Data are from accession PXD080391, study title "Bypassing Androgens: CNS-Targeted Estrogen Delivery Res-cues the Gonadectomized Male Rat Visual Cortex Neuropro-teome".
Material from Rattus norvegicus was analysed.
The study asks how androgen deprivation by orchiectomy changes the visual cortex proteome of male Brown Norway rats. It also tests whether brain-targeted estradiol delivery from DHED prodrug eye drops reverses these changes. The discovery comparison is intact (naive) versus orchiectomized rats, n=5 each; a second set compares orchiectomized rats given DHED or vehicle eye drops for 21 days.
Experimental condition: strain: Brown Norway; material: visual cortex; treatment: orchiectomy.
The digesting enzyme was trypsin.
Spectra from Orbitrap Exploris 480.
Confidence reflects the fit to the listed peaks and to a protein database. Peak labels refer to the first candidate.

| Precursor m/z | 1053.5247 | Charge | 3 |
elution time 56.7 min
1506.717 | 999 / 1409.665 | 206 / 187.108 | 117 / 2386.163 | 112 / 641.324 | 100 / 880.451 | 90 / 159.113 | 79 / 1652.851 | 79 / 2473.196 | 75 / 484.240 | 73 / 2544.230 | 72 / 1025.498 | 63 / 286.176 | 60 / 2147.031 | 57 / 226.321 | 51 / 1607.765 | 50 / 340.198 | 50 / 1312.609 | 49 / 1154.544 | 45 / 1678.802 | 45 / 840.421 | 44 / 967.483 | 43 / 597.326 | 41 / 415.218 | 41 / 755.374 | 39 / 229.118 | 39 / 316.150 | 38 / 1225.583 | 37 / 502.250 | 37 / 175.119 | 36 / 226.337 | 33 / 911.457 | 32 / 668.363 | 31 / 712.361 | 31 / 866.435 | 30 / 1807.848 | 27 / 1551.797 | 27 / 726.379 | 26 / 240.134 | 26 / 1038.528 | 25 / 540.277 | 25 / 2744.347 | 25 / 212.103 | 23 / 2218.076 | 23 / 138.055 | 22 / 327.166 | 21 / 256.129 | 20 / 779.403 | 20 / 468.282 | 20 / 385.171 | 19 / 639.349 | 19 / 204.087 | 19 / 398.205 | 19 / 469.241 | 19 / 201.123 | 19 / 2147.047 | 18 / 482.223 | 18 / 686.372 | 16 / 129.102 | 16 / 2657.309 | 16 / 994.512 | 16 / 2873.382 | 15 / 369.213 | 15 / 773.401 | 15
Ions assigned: 175.119 -> y1+ | 639.349 -> y5+ | 726.379 -> y6+ | 840.421 -> y7+ | 911.457 -> y8+ | 1025.498 -> y9+ | 1154.544 -> y10+ | 1225.583 -> y11+ | 1312.609 -> y12+ | 1409.665 -> y13+ | 1506.717 -> y14+ | 1607.765 -> y15+ | 1678.802 -> y16+ | 1807.848 -> y17+ | 2147.031 -> y20+ | 2218.076 -> y21+ | 2386.163 -> y23+ | 2473.196 -> y24+ | 2544.230 -> y25+ | 2657.309 -> y26+ | 2744.347 -> y27+ | 2873.382 -> y28+ | 187.108 -> b2+ | 286.176 -> b3+ | 415.218 -> b4+ | 502.250 -> b5+ | 686.372 -> b7+ | 773.401 -> b8+ | 1551.797 -> b16+ | 1652.851 -> b17+ | 484.240 -> b5-H2O+ | 597.326 -> b6-H2O+ | 668.363 -> b7-H2O+ | 994.512 -> b11-H2O+ | 159.113 -> a2+ | 201.123 -> internal SI | 212.103 -> internal PN | 229.118 -> internal VE | 240.134 -> internal PAA | 256.129 -> internal ASP | 316.150 -> internal VES | 327.166 -> internal ASPA | 340.198 -> internal PNK | 369.213 -> internal IASP | 385.171 -> internal PSAE | 469.241 -> internal PNKE | 482.223 -> internal PPSAE | 540.277 -> internal PNKEA | 641.324 -> internal PNKEAT
Top candidate: SVVESIASPAAPNKEATPPSAENANSSTLYR - 99%
PTMs: none
Molecular formula: C134H216N38O50
Calculated mass: 3157.5528 Da
Precursor error: -0.2 ppm
Explained intensity: 87%
Bonds covered: 23 of 30
Protein match: Serine/threonine-protein kinase PAK 3 (Pak3, Q62829)
Residues: 205-235
Measured neutral mass: 3157.552 Da